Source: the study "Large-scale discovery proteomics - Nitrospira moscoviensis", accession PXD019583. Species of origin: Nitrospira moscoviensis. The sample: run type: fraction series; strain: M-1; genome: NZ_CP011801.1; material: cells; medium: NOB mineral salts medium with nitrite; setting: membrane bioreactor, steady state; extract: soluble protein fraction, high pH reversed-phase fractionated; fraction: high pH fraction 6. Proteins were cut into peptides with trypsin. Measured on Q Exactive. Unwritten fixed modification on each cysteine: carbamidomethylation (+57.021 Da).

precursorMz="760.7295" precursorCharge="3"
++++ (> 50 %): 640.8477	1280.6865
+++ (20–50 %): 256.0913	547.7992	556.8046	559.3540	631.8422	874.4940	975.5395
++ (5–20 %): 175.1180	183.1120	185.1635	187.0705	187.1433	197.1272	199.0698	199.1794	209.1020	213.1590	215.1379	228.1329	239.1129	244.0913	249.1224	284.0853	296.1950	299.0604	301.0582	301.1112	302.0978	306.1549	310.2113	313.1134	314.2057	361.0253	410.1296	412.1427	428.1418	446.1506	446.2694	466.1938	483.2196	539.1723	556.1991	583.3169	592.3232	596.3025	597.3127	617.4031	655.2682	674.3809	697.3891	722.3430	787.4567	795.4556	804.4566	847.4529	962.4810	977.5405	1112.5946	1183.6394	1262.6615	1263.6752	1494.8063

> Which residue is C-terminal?
Residue: arginine (R).

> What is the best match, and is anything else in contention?
GSEGDQVLTIPAHTSLDLGTLR 0.99

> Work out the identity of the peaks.
175.1180 is y1, 446.2694 is y4, 559.3540 is y5, 674.3809 is y6, 787.4567 is y7, 874.4940 is y8, 975.5395 is y9, 1112.5946 is y10, 556.8046 is y10++, 1183.6394 is y11, 592.3232 is y11++, 1280.6865 is y12, 640.8477 is y12++, 697.3891 is y13++, 1494.8063 is y14, 804.4566 is y15++, 446.1506 is b5, 547.7992 is y10-H2O++, 583.3169 is y11-H2O++, 1262.6615 is y12-H2O, 1263.6752 is y12-NH3, 631.8422 is y12-H2O++, 795.4556 is y15-H2O++, 256.0913 is b3-H2O, 313.1134 is b4-H2O, 428.1418 is b5-H2O, 556.1991 is b6-H2O, 655.2682 is b7-H2O, 185.1635 is int. VL-CO, 187.0705 is int. EG, 187.1433 is int. LT-CO, 197.1272 is int. LT-H2O, 209.1020 is int. AH, 213.1590 is int. VL, 215.1379 is int. LT, 228.1329 is int. QV, 239.1129 is int. HT, 244.0913 is int. DQ, 284.0853 is int. EGD-H2O, 296.1950 is int. VLT-H2O, 301.1112 is int. GDQ, 302.0978 is int. EGD, 306.1549 is int. PAH, 314.2057 is int. VLT

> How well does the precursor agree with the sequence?
Calculation gives m/z 760.7325, hence an error of -4.0 ppm.

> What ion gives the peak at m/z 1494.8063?
mz=1494.8063; ion=y14; description=the last 14 residues (TIPAHTSLDLGTLR), charge 1+

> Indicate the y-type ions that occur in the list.
y1, y4, y5, y6, y7, y8, y9, y10, y11, y12, y13, y14 and y15.

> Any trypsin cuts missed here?
No site was missed.